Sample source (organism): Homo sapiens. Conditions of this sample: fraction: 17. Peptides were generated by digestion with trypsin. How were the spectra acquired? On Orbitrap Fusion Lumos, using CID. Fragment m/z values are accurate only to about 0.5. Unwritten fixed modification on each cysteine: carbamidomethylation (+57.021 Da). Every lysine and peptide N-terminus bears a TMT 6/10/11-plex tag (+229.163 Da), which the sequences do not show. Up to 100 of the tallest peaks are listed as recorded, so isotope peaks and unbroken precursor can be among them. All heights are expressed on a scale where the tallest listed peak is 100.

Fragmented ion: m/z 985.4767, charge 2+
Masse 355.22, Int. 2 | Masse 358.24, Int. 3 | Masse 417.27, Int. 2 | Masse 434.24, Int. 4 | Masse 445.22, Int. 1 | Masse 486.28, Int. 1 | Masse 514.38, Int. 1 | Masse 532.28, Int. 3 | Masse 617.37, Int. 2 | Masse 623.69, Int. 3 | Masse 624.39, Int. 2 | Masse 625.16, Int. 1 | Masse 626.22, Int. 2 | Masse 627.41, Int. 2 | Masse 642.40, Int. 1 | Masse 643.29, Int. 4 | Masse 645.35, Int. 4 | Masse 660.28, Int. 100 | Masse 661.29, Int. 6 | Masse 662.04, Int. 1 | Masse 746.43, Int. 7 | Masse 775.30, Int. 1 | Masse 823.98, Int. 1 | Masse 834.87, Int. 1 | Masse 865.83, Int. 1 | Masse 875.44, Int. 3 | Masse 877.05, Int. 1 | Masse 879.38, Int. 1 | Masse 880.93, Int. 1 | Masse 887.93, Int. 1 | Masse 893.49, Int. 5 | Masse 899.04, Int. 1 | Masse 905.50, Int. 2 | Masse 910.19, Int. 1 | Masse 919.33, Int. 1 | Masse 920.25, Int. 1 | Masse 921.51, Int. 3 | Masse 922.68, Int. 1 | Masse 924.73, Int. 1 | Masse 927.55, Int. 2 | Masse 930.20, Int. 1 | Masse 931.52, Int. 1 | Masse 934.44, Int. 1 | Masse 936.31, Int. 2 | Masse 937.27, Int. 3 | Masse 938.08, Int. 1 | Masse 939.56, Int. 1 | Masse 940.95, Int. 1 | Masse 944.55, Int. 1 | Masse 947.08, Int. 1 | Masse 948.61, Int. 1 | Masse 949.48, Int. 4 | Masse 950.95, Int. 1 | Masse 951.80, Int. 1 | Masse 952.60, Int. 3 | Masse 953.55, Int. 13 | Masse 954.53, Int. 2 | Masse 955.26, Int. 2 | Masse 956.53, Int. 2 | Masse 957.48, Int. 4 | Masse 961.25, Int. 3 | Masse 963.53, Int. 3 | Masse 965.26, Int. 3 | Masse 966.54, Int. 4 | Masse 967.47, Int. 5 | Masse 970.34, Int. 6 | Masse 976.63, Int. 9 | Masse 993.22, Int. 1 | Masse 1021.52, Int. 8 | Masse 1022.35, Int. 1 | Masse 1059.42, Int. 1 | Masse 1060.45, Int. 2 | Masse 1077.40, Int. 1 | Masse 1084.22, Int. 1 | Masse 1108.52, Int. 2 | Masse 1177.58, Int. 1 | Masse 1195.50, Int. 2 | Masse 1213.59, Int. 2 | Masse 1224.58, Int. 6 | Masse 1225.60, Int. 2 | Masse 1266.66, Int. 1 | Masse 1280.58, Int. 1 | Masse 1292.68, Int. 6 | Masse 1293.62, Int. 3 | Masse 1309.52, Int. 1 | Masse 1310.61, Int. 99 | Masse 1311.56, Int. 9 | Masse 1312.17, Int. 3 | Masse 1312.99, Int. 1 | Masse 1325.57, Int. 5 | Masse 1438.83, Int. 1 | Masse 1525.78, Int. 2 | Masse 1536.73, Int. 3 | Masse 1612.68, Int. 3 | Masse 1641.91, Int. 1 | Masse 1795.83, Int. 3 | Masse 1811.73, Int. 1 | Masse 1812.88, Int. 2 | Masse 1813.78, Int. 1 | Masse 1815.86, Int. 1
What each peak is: 434.24: y3 | 660.28: y5 | 949.48: y8 | 1224.58: y10 | 1325.57: y11 | 1525.78: y13 | 1612.68: y14 | 358.24: b1 | 532.28: b3 | 645.35: b4 | 746.43: b5 | 893.49: b6 | 1021.52: b7 | 1108.52: b8 | 1310.61: b10 | 1536.73: b12 | 1795.83: b14 | 643.29: y5-NH3 | 875.44: b6-H2O | 1292.68: b10-H2O | 617.37: a4 | 976.63: p-H2O^2 | 661.29: y5 iso1 | 1022.35: b7 iso1 | 1225.60: y10 iso1 | 1311.56: b10 iso1
Likeliest peptide: QSSLTFQSSDPEQMR
Conf.: 0.99
Modified residues: only the fixed ones
Chemical formula: C79[13C]4H133N22[15N]O30S
Calculated monoisotopic mass: 1968.9414 Da
Explained intensity: 69%